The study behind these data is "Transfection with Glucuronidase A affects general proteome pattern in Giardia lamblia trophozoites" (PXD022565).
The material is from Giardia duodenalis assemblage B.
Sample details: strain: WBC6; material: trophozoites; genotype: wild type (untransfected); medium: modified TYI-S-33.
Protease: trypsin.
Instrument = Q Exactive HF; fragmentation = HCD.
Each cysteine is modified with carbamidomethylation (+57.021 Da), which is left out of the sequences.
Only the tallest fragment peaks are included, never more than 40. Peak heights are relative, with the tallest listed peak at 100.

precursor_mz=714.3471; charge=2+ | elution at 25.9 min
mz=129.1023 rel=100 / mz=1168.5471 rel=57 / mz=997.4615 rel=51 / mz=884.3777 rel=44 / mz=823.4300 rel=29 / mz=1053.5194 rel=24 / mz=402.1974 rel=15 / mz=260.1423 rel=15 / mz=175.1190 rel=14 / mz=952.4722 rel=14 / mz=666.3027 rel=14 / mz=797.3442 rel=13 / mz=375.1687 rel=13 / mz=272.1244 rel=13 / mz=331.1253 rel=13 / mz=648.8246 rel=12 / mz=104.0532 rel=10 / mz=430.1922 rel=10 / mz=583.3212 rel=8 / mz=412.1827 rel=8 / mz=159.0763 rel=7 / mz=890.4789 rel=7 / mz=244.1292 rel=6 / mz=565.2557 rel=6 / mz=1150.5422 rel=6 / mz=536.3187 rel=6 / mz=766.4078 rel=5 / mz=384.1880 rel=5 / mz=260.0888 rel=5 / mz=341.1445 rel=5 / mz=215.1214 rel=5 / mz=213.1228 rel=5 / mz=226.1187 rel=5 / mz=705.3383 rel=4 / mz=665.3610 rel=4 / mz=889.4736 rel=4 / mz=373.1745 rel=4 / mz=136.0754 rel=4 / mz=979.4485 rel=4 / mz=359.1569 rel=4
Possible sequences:
1) MKDTEGTEFLTR: 0.99
Modified residues: none | Calculated monoisotopic mass: 1426.6762 Da | Precursor error: +2.4 ppm | Bond coverage: 9 of 11
Peak identities:
mz=129.1023 rel=100 assignment=? / mz=1168.5471 rel=57 assignment=y(10) / mz=997.4615 rel=51 assignment=? / mz=884.3777 rel=44 assignment=? / mz=823.4300 rel=29 assignment=y(7) / mz=1053.5194 rel=24 assignment=y(9) / mz=402.1974 rel=15 assignment=? / mz=260.1423 rel=15 assignment=b(2) / mz=175.1190 rel=14 assignment=y(1) / mz=952.4722 rel=14 assignment=y(8) / mz=666.3027 rel=14 assignment=? / mz=797.3442 rel=13 assignment=? / mz=375.1687 rel=13 assignment=b(3) / mz=272.1244 rel=13 assignment=? / mz=331.1253 rel=13 assignment=? / mz=648.8246 rel=12 assignment=y(11)++ / mz=104.0532 rel=10 assignment=Imm-M / mz=430.1922 rel=10 assignment=? / mz=583.3212 rel=8 assignment=? / mz=412.1827 rel=8 assignment=? / mz=159.0763 rel=7 assignment=? / mz=890.4789 rel=7 assignment=? / mz=244.1292 rel=6 assignment=? / mz=565.2557 rel=6 assignment=? / mz=1150.5422 rel=6 assignment=y(10)-H2O / mz=536.3187 rel=6 assignment=y(4) / mz=766.4078 rel=5 assignment=y(6) / mz=384.1880 rel=5 assignment=? / mz=260.0888 rel=5 assignment=? / mz=341.1445 rel=5 assignment=? / mz=215.1214 rel=5 assignment=? / mz=213.1228 rel=5 assignment=? / mz=226.1187 rel=5 assignment=? / mz=705.3383 rel=4 assignment=p-H2O++ / mz=665.3610 rel=4 assignment=y(5) / mz=889.4736 rel=4 assignment=? / mz=373.1745 rel=4 assignment=? / mz=136.0754 rel=4 assignment=? / mz=979.4485 rel=4 assignment=? / mz=359.1569 rel=4 assignment=?
Likely co-fragmented peptide: ASDGVLSMTSSSER/2 at m/z 713.83, with b(2) (159.0763); b(4) (331.1253); b(5) (430.1922); y(5) (565.2557); y(6) (666.3027); y(7) (797.3442); y(8) (884.3777); y(9) (997.4615)